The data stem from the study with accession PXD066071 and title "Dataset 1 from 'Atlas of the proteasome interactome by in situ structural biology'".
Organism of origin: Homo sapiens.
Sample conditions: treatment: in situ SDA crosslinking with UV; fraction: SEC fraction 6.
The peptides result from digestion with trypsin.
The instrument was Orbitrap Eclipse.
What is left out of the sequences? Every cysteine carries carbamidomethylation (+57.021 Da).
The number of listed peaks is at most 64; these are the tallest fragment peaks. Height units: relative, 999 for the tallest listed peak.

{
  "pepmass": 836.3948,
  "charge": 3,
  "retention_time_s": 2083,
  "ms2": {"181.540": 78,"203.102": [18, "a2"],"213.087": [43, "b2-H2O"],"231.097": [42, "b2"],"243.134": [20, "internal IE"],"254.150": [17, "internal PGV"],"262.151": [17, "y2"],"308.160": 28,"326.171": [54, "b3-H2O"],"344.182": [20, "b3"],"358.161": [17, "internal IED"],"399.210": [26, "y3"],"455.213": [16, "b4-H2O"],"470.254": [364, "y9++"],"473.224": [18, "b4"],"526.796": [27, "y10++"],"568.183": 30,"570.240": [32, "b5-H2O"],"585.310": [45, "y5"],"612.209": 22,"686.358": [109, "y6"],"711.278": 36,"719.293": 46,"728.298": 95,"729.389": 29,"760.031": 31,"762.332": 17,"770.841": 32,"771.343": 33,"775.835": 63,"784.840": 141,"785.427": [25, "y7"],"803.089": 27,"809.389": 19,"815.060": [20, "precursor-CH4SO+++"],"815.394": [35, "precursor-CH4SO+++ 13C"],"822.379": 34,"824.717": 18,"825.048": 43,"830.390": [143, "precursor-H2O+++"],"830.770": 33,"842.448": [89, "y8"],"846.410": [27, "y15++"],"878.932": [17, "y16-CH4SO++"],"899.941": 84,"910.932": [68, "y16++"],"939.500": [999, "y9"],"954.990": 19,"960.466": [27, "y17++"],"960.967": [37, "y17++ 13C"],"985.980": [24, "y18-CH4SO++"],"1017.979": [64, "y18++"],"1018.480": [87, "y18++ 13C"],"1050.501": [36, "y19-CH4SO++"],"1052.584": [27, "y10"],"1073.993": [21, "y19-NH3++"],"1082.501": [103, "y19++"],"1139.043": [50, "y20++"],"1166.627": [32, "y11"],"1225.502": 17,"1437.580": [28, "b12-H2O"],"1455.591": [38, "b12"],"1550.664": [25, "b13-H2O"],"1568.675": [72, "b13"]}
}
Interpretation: ETIEDVEEM[+15.9949]LNNLPGVTSVHSR plus a sodium ion in place of a proton (+21.982 Da), site not determined
How sure: 0.90
Observed mass: 2506.163 Da